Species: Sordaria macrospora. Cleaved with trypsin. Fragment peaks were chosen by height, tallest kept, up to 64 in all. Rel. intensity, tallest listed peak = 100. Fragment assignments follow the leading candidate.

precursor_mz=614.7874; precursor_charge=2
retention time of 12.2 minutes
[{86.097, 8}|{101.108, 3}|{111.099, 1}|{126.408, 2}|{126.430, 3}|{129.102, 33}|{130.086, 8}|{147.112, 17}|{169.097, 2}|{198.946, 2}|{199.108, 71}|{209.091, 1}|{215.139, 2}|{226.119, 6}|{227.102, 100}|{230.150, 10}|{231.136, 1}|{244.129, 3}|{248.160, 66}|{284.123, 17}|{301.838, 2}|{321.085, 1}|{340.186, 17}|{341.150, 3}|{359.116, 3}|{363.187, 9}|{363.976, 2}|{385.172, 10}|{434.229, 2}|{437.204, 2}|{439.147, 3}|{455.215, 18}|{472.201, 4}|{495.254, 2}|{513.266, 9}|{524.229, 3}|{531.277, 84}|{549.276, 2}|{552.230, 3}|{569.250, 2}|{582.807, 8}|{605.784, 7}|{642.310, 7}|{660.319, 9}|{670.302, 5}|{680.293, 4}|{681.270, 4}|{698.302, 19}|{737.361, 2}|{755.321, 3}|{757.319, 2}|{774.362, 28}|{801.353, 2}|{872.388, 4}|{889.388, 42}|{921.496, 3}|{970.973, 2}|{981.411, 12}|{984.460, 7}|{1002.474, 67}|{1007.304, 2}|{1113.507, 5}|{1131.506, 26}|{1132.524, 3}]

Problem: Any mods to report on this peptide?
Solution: No, none to report.

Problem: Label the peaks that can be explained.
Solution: 147.11 -> y1 +K, 248.16 -> y2 +T, 363.19 -> y3 +D, 434.23 -> y4 +A, 531.28 -> y5 +P, 660.32 -> y6 +E, 774.36 -> y7 +N, 889.39 -> y8 +D, 1002.47 -> y9 +L, 1131.51 -> y10 +E, 227.10 -> b2 +PE, 340.19 -> b3 +L, 455.22 -> b4 +D, 569.25 -> b5 +N, 698.30 -> b6 +E, 981.41 -> b9 +PAD, 129.10 -> y1-H2O, 130.09 -> y1-NH3, 230.15 -> y2-H2O, 231.14 -> y2-NH3, 513.27 -> y5-H2O, 642.31 -> y6-H2O, 984.46 -> y9-H2O, 1113.51 -> y10-H2O, 209.09 -> b2-H2O, 437.20 -> b4-H2O, 552.23 -> b5-NH3, 680.29 -> b6-H2O, 681.27 -> b6-NH3, 199.11 -> a2, 670.30 -> a6, 605.78 -> precursor-H2O^2+, 169.10 -> internal-PA, 284.12 -> internal-PAD, 385.17 -> internal-PADT, 472.20 -> internal-ELDN, 86.10 -> immonium L/I, 101.11 -> immonium K

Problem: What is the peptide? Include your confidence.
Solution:
- PELDNEPADTK	99%

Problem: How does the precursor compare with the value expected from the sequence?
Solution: Since the calculated m/z is 614.7882, the error works out to -1.4 ppm.

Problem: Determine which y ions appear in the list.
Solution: y1, y2, y3, y4, y5, y6, y7, y8, y9 and y10.

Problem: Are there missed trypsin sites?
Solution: No, none.

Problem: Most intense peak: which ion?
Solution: The m/z 227.102 peak is b2, meaning the first 2 residues (PE), charge 1+.